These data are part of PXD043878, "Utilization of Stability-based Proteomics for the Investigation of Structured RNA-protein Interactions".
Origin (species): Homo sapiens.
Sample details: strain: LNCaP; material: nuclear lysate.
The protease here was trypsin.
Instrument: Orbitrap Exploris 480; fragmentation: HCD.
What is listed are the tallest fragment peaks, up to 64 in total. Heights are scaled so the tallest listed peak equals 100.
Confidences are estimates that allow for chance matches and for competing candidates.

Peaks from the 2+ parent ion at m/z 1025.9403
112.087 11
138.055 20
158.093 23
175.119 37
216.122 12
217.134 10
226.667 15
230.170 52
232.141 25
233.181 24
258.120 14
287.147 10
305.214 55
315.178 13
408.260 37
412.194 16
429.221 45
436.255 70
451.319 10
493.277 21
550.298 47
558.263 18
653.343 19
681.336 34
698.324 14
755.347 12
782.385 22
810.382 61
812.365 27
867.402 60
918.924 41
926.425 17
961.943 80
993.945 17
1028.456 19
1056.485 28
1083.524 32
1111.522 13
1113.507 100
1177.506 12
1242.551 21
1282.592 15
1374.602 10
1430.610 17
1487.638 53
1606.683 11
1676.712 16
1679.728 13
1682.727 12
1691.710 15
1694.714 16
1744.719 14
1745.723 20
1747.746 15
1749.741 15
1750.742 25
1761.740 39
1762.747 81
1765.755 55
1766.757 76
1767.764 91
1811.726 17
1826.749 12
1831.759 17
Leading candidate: [TMTpro]-MGGMEGPFGGGM[Oxidation]ENM[Oxidation]GR [99%]
Elemental formula: C76[13C]7H132N22[15N]2O28S4 | Theoretical neutral mass: 2049.8701 Da | Error: -2.0 ppm | Share of listed intensity explained: 37% | Backbone bonds with an ion: 10 of 16 | Protein match: Heterogeneous nuclear ribonucleoprotein M (HNRNPM, P52272) | Organism: Homo sapiens | Precursor neutral mass: 2049.866 Da | Order taken from the database: P7-F8, M12-M15
Peak annotations:
- 175.119: y1
- 232.141: y2
- 436.255: b1
- 493.277: b2
- 550.298: b3
- 681.336: b4
- 810.382: b5
- 867.402: b6
- 1111.522: b8
- 1282.592: b11
- 158.093: y1-NH3
- 315.178: y3-CH4SO
- 429.221: y4-CH4SO
- 558.263: y5-CH4SO
- 1177.506: y12-CH4SO
- 408.260: a1
- 653.343: a4
- 782.385: a5
- 1083.524: a8
- 993.945: precursor-CH4SO^2
- 112.087: imm(R-NH3)
- 305.214: cleaved tag